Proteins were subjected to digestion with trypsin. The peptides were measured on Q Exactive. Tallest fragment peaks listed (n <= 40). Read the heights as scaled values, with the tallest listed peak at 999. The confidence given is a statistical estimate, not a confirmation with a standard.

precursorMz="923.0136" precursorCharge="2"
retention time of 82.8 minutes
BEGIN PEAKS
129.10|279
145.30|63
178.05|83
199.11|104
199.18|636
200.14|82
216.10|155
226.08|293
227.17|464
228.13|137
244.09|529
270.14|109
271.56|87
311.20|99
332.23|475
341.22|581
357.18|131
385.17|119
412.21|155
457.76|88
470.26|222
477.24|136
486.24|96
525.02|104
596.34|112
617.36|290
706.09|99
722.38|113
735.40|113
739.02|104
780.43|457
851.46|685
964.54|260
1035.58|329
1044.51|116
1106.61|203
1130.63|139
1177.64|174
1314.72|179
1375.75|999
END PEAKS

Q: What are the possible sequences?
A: IINEPTAAALAYGLDKGK, 99%

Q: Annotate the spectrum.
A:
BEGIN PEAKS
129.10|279 [y1-H2O]
145.30|63 [unassigned]
178.05|83 [unassigned]
199.11|104 [PT internal]
199.18|636 [a2]
200.14|82 [IN-CO internal]
216.10|155 [NE-CO internal]
226.08|293 [NE-H2O internal]
227.17|464 [b2]
228.13|137 [IN internal]
244.09|529 [NE internal]
270.14|109 [PTA internal]
271.56|87 [unassigned]
311.20|99 [unassigned]
332.23|475 [y3]
341.22|581 [b3]
357.18|131 [INE internal]
385.17|119 [unassigned]
412.21|155 [PTAAA internal]
457.76|88 [unassigned]
470.26|222 [b4]
477.24|136 [unassigned]
486.24|96 [unassigned]
525.02|104 [unassigned]
596.34|112 [unassigned]
617.36|290 [y6]
706.09|99 [unassigned]
722.38|113 [unassigned]
735.40|113 [unassigned]
739.02|104 [unassigned]
780.43|457 [unassigned]
851.46|685 [y8]
964.54|260 [y9]
1035.58|329 [y10]
1044.51|116 [unassigned]
1106.61|203 [y11]
1130.63|139 [unassigned]
1177.64|174 [y12]
1314.72|179 [unassigned]
1375.75|999 [y14]
END PEAKS

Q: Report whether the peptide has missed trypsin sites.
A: It contains 1, located after K16.